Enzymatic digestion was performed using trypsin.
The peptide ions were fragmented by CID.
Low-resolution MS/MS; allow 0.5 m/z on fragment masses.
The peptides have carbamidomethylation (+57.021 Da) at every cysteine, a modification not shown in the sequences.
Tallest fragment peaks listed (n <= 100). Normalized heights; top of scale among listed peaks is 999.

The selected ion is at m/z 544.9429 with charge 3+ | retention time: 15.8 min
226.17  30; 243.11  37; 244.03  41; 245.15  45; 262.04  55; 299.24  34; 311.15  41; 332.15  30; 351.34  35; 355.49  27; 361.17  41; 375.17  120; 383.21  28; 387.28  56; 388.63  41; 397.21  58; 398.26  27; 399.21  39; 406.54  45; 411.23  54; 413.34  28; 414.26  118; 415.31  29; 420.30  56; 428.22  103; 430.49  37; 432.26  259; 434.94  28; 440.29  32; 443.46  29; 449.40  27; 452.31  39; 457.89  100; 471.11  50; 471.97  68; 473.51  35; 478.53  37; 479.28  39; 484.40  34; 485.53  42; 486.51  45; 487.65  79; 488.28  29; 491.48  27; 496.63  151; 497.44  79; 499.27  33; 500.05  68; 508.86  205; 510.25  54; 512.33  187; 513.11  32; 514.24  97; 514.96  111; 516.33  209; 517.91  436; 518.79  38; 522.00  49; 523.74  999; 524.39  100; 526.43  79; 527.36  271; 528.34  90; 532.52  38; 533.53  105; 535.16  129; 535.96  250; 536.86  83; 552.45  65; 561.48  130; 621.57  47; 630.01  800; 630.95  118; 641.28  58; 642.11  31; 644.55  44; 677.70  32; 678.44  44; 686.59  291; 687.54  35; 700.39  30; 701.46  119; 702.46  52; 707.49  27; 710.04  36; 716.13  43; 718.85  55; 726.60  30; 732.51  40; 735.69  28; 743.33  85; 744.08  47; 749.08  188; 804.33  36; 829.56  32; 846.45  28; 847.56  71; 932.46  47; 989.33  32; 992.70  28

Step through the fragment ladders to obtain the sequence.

Neutral mass 1631.807 Da (precursor m/z 544.9429, 3+).

y ions in order from the C-terminus, measured from water plus a proton (19.018):
y? 387.28: +368.26 = a gap, not read here
y? 516.33: +129.05 = E
y? 644.55: +128.22 = K/Q
y? 701.46: +56.91 = G
y? 829.56: +128.10 = K/Q
y? 992.70: +163.14 = Y
Last y ion to MH+: 640.11 = a gap, not read here

Reading the b ions from the N-terminus, with a proton (1.007) as the start:
b2 262.04: +261.03 = a gap that could be C(+57.02) + T, or F + N, or M(+15.99) + N
b3 375.17: +113.13 = L/I
b4 512.33: +137.16 = H
b5 641.28: +128.95 = E
b6 804.33: +163.05 = Y
b7 932.46: +128.13 = K/Q

What the steps support is <261.03>LHEY(K/Q)G(K/Q)E<368.26>; they leave the rest open. Leu and Ile weigh the same, so both are written L.

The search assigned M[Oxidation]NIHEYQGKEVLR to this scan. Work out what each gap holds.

- M[Oxidation]N: calculated 261.078, observed 261.03
- VLR: calculated 368.254, observed 368.26
The whole peptide comes to 1631.809 Da, against 1631.807 measured.

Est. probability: 99%
Peak identities: {"630.01": "y10^2+", "686.59": "y11^2+", "516.33": "y4", "512.33": "b4", "561.48": "y9^2+", "375.17": "b3", "701.46": "y6", "457.89": "b7-H2O^2+ or y11^3+", "743.33": "y12^2+", "641.28": "b5", "387.28": "y3", "262.04": "b2", "702.46": "y6 M+1", "932.46": "b7", "644.55": "y5", "804.33": "b6", "829.56": "y7", "642.11": "b5 M+1", "992.70": "y8"}